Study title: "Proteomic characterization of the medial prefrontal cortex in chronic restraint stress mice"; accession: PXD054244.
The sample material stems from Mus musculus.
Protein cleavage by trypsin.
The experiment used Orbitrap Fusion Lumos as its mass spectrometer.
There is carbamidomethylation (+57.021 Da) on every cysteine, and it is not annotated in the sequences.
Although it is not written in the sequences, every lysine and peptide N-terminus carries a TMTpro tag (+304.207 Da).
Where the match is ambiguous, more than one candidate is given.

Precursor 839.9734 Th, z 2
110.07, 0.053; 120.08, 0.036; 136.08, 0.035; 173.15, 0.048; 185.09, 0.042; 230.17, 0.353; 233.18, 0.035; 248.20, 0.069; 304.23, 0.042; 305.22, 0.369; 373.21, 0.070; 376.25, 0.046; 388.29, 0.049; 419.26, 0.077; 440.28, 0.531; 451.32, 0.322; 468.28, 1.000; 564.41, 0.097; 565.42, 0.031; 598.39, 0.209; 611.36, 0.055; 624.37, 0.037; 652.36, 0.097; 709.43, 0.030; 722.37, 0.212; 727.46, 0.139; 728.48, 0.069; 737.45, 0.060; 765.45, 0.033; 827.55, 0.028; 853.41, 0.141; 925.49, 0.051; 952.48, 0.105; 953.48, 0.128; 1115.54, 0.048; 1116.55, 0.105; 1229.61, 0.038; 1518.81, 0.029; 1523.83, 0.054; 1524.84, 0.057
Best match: NTSDMVYLK [high]
Chemical formula: C62[13C]14H125N13[15N]4O22S | Theoretical neutral mass: 1677.9257 Da | Intensity explained: 28% | Taxon: Mus musculus | Precursor neutral mass: 1677.932 Da | Order taken from the database: T2-D4
Marked peaks:
- 136.08: Y immonium
- 305.22: cleaved tag
- 419.26: b1
- 451.32: y1
- 564.41: y2
- 722.37: b4
- 853.41: b5
- 952.48: b6
- 1115.54: b7